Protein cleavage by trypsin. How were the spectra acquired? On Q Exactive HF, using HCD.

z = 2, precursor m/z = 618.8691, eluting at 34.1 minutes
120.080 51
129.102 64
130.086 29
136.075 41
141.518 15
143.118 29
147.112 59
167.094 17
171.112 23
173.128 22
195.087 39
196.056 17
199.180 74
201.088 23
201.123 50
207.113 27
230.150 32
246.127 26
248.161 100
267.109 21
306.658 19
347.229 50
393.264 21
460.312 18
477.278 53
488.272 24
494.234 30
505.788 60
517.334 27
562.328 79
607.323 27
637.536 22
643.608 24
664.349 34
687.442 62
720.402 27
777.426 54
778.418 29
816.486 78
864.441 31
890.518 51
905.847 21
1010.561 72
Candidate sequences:
- ILGHEGIGIVTK	99%
Elemental formula: C56H97N15O16
Calculated mass: 1235.7238 Da
Mass error: -0.1 ppm
Matched intensity: 73%
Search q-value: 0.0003
Measured neutral mass: 1235.724 Da
Stretches of unproven order: none
Explained peaks: {"147.112": "y1", "248.161": "y2", "347.229": "y3", "460.312": "y4", "517.334": "y5", "687.442": "y7", "816.486": "y8", "477.278": "y9^2+", "1010.561": "y10", "505.788": "y10^2+", "562.328": "y11^2+", "607.323": "b6", "720.402": "b7", "777.426": "b8", "890.518": "b9", "129.102": "y1-H2O", "130.086": "y1-NH3", "230.150": "y2-H2O", "199.180": "a2", "143.118": "internal LG-CO", "167.094": "internal GH-CO", "171.112": "internal LG", "173.128": "internal VT-CO", "195.087": "internal GH", "201.123": "internal VT", "267.109": "internal HE"}